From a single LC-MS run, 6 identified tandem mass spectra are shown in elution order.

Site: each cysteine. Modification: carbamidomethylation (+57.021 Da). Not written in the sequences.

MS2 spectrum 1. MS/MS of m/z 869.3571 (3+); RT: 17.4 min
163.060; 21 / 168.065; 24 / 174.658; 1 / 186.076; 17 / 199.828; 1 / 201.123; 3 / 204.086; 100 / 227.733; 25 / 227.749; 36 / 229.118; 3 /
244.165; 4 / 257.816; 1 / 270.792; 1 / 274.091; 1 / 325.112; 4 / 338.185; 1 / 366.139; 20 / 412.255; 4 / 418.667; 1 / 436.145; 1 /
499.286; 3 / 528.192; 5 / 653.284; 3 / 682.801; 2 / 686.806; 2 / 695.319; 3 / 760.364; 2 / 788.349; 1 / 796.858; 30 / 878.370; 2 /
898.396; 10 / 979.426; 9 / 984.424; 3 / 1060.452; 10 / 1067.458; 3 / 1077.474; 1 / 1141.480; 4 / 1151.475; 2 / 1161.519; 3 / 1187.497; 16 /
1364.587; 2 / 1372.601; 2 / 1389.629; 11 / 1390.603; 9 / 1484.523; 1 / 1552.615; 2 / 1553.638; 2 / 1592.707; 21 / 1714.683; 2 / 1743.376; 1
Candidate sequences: {"VETGEN(HexNAc2Hex5)CTSPAPK": "90%"}
Modified residues: an N-glycan of composition HexNAc2Hex5 on N6
Calculated mass: 2605.0471 Da
Backbone bonds with an ion: 5 of 12
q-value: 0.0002
Explained peaks: 168.065 = oxonium HexNAc-2H2O, 186.076 = oxonium HexNAc-H2O, 201.123 = a2, 204.086 = oxonium HexNAc, 229.118 = b2, 244.165 = y2, 366.139 = oxonium HexHexNAc, 412.255 = y4, 499.286 = y5, 528.192 = oxonium Hex2HexNAc, 653.284 = Y3³⁺, 695.319 = Y0²⁺, 760.364 = y7, 796.858 = Y1²⁺, 898.396 = Y2²⁺, 979.426 = Y3²⁺, 1141.480 = Y5²⁺, 1161.519 = y11, 1389.629 = Y0, 1592.707 = Y1

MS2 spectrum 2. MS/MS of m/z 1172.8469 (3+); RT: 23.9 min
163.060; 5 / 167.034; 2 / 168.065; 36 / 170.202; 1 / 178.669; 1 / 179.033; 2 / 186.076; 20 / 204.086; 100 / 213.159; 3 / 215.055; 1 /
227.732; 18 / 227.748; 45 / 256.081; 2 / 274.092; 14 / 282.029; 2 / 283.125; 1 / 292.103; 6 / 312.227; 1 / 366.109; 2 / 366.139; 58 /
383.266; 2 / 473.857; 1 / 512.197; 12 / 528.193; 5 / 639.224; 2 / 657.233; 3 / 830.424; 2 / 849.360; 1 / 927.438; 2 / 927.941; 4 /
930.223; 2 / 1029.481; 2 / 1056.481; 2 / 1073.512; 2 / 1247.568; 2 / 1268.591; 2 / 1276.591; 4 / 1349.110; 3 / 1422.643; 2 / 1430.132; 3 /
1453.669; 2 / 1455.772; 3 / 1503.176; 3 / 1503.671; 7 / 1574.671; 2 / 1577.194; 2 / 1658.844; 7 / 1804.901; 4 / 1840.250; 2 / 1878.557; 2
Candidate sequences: {"VLVAPPSEEAN(HexNAc4Hex5Fuc1NeuAc1)TTK with an M+1 precursor": "90%"}
Modified residues: an N-glycan of composition HexNAc4Hex5Fuc1NeuAc1 on N11
Calculated mass: 3514.4966 Da
Backbone bonds with an ion: 3 of 13
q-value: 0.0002
Explained peaks: 168.065 = oxonium HexNAc-2H2O, 186.076 = oxonium HexNAc-H2O, 204.086 = oxonium HexNAc, 213.159 = b2, 274.092 = oxonium NeuAc-H2O, 292.103 = oxonium NeuAc, 312.227 = b3, 366.139 = oxonium HexHexNAc, 383.266 = b4, 512.197 = oxonium HexHexNAcFuc, 528.193 = oxonium Hex2HexNAc, 657.233 = oxonium HexHexNAcNeuAc, 1056.481 = y10-NH3, 1073.512 = y10, 1455.772 = Y0, 1658.844 = Y1, 1804.901 = Y1+Fuc

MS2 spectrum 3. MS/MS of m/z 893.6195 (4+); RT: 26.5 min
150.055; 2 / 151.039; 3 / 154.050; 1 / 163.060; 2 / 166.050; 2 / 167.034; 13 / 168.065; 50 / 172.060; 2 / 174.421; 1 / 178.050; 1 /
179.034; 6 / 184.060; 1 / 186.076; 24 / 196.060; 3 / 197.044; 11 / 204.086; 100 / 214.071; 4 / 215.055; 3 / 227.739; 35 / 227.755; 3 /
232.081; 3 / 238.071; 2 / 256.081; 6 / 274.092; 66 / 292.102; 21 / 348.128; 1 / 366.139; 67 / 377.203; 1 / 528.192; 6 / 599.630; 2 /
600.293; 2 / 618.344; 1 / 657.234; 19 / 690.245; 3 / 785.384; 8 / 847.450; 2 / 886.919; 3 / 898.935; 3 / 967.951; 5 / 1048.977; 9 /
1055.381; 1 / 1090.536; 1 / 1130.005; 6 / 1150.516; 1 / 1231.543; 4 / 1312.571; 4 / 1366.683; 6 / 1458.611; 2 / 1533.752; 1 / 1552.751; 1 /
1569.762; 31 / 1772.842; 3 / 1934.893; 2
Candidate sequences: {"YLN(HexNAc4Hex5NeuAc2)ETQQLTEK": "90%"}
Modified residues: an N-glycan of composition HexNAc4Hex5NeuAc2 on N3
Calculated mass: 3570.4501 Da
Backbone bonds with an ion: 4 of 10
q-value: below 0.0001
Explained peaks: 168.065 = oxonium HexNAc-2H2O, 186.076 = oxonium HexNAc-H2O, 204.086 = oxonium HexNAc, 274.092 = oxonium NeuAc-H2O, 292.102 = oxonium NeuAc, 366.139 = oxonium HexHexNAc, 377.203 = y3, 528.192 = oxonium Hex2HexNAc, 618.344 = y5, 657.234 = oxonium HexHexNAcNeuAc, 785.384 = Y1²⁺, 847.450 = y7, 886.919 = Y2²⁺, 967.951 = Y3²⁺, 1048.977 = Y4²⁺, 1090.536 = y9, 1130.005 = Y5²⁺, 1366.683 = Y0, 1569.762 = Y1, 1772.842 = Y2, 1934.893 = Y3

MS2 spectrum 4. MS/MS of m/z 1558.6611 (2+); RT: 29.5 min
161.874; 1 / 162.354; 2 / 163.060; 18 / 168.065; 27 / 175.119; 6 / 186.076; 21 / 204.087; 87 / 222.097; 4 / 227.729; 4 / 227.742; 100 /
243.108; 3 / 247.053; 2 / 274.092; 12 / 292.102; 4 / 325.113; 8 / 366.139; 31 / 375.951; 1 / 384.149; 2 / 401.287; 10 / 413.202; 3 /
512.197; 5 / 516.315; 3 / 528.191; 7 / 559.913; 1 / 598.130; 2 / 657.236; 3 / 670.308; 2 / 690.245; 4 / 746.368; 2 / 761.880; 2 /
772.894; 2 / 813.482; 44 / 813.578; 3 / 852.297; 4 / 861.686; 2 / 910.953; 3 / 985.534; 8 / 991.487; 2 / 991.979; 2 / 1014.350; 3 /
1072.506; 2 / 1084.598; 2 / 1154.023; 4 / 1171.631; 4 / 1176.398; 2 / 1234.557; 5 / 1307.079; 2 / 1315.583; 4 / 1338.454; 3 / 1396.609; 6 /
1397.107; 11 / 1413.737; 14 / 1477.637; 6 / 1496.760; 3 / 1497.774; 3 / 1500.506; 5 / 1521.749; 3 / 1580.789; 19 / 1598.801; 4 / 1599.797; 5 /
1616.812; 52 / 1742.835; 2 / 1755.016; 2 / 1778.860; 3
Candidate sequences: {"NQSVGDPTVDLIR carrying about 1703 Da of N-glycan of unsettled composition": "90%"}
Explained peaks: 168.065 = oxonium HexNAc-2H2O, 175.119 = y1, 186.076 = oxonium HexNAc-H2O, 204.087 = oxonium HexNAc, 243.108 = b2, 366.139 = oxonium HexHexNAc, 401.287 = y3, 413.202 = DPTV internal, 516.315 = y4, 528.191 = oxonium Hex2HexNAc, 813.482 = y7, 985.534 = y9, 1072.506 = Y4²⁺, 1084.598 = y10, 1171.631 = y11, 1413.737 = Y0, 1616.812 = Y1

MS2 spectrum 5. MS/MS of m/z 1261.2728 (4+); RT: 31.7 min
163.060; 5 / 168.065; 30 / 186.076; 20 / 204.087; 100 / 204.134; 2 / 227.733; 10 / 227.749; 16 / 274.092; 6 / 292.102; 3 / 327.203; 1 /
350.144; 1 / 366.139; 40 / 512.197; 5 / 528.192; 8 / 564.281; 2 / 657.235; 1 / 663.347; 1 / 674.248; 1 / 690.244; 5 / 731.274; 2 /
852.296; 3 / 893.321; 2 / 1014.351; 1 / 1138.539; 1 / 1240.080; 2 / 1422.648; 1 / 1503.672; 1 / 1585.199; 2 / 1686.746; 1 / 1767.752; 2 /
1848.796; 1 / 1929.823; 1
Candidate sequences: {"VINFYAGANQSMNVTCVGK with an N-glycan of about 2969 Da, composition not settled": "90%"}
Explained peaks: 168.065 = oxonium HexNAc-2H2O, 186.076 = oxonium HexNAc-H2O, 204.087 = oxonium HexNAc, 204.134 = y2, 327.203 = b3, 366.139 = oxonium HexHexNAc, 512.197 = oxonium HexHexNAcFuc, 528.192 = oxonium Hex2HexNAc, 564.281 = y5, 663.347 = y6, 1138.539 = Y1²⁺, 1240.080 = Y2²⁺

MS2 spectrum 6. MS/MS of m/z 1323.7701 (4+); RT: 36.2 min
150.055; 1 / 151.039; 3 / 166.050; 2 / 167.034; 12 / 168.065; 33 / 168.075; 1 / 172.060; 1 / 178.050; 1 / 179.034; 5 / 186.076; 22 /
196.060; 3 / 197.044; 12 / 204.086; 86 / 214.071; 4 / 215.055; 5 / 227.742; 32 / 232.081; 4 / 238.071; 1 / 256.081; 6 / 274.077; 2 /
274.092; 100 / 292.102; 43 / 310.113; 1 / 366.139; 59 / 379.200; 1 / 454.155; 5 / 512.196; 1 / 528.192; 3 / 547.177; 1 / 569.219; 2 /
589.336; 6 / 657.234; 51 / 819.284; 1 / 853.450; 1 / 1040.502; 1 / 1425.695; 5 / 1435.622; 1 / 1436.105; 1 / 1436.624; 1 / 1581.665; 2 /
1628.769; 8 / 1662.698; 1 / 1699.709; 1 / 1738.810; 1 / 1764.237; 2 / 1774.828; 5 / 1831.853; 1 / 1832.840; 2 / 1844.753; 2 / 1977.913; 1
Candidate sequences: {"N(HexNAc7Hex7Fuc1NeuAc4)ESLETYPLTMK": "90%"}
Modified residues: an N-glycan of composition HexNAc7Hex7Fuc1NeuAc4 on N1
Calculated mass: 5291.0507 Da
Backbone bonds with an ion: 3 of 11
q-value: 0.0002
Explained peaks: 168.065 = oxonium HexNAc-2H2O, 186.076 = oxonium HexNAc-H2O, 204.086 = oxonium HexNAc, 274.092 = oxonium NeuAc-H2O, 292.102 = oxonium NeuAc, 366.139 = oxonium HexHexNAc, 379.200 = y3, 512.196 = oxonium HexHexNAcFuc, 528.192 = oxonium Hex2HexNAc, 589.336 = y5, 657.234 = oxonium HexHexNAcNeuAc, 853.450 = y7, 1425.695 = Y0, 1628.769 = Y1, 1774.828 = Y1+Fuc, 1831.853 = Y2, 1977.913 = Y2+Fuc

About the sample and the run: The protease used was trypsin. Fragmentation mode: HCD.